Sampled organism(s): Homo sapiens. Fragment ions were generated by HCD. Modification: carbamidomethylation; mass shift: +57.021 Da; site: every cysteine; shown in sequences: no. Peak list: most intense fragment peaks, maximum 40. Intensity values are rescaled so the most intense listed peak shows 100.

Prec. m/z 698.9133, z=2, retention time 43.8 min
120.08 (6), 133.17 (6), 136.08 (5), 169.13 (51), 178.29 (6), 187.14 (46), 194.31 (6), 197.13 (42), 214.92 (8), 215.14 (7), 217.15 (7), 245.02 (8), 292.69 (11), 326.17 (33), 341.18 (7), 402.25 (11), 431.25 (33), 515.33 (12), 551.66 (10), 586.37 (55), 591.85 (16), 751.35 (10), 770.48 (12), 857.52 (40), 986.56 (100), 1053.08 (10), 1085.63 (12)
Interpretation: TLPVESAIAIVQR, confident, 99%
PTMs: none
Bond coverage: 8 of 12
Protein match: 1-acylglycerol-3-phosphate O-acyltransferase PNPLA3 (PNPLA3, Q9NST1)
Residues the ladder does not order: T1-L2, A7-I8, V11-R13
Assignments:
986.56  y9
586.37  y5
187.14  a2
197.13  b2-H2O
857.52  y8
326.17  int. PVE
591.85  y11^2+
770.48  y7
1085.63  y10
515.33  y4
402.25  y3
215.14  b2